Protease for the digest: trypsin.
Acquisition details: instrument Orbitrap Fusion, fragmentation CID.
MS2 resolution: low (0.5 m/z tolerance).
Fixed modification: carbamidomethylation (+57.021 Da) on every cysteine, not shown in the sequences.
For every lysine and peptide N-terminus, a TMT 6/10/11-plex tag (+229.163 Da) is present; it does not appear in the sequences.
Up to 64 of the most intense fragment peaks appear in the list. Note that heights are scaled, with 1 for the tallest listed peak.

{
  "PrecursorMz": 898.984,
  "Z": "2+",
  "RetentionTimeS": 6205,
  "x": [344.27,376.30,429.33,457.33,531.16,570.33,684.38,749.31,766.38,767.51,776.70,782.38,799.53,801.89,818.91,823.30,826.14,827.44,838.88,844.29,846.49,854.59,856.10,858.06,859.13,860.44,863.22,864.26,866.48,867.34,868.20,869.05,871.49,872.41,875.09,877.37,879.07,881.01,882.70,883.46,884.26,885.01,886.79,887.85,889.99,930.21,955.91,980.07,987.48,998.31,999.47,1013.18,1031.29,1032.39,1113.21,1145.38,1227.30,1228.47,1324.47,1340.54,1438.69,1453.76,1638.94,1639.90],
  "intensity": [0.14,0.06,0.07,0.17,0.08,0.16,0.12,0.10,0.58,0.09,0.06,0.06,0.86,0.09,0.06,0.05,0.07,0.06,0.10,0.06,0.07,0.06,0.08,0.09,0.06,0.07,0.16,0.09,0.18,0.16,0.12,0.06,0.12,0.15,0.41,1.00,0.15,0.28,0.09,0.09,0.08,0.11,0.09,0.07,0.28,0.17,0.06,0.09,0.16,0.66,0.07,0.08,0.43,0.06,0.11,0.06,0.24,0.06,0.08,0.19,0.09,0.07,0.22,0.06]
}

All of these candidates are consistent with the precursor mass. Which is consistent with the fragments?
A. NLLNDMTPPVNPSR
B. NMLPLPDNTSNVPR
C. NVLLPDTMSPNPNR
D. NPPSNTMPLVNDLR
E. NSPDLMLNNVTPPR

A = NLLNDMTPPVNPSR.

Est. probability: 99%
Explained peaks:
mz,ion
344.27,b1
429.33,a2
457.33,b2
570.33,b3
684.38,b4
749.31,y7-17
766.38,y7
767.51,y7 isotope
782.38,b5-17
799.53,b5
889.99,prec-18(2+)
930.21,b6
998.31,y9
999.47,y9 isotope
1031.29,b7
1032.39,b7 isotope
1113.21,y10
1227.30,y11
1228.47,y11 isotope
1324.47,b10
1340.54,y12
1438.69,b11
1453.76,y13